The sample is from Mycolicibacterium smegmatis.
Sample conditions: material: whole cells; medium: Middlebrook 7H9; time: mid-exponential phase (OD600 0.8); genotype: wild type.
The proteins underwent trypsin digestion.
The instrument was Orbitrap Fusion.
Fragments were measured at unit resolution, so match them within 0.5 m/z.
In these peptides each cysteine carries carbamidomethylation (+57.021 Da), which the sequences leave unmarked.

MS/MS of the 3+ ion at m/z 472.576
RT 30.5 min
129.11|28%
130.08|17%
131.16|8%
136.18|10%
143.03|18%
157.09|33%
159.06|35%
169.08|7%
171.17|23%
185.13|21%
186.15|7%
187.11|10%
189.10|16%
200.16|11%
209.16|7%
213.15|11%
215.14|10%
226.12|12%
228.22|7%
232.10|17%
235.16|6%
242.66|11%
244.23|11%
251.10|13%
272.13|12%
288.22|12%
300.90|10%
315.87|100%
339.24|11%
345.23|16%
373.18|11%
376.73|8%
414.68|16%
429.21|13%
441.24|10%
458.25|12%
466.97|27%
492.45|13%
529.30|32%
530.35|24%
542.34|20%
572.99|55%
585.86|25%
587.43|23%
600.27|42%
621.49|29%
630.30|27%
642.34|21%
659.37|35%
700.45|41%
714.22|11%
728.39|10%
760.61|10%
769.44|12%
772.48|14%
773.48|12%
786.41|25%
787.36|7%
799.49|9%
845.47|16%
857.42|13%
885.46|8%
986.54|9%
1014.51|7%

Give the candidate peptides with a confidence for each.
RDWAAADAIRDR [99%]

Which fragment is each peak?
129.11,a1
157.09,y1-H2O
159.06,immonium W
244.23,a2
272.13,b2
300.90,b5^2+
315.87,y5^2+
373.18,y6^2+
429.21,b8^2+ or y3-NH3
441.24,b3-NH3
458.25,b3
466.97,p-H2O^3+
529.30,b4
542.34,y4-NH3
572.99,y10^2+
600.27,b5
621.49,b11^2+ or y11-H2O^2+
630.30,y5 or y11^2+
786.41,b7
787.36,b7 isotope
857.42,b8

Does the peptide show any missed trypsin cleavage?
Yes, 2: after R1 and R10.

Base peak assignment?
The ion observed at m/z 315.87 is y5^2+. It represents the last 5 residues (AIRDR), charge 2+.

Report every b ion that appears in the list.
b2, b3, b4, b5, b7 and b8.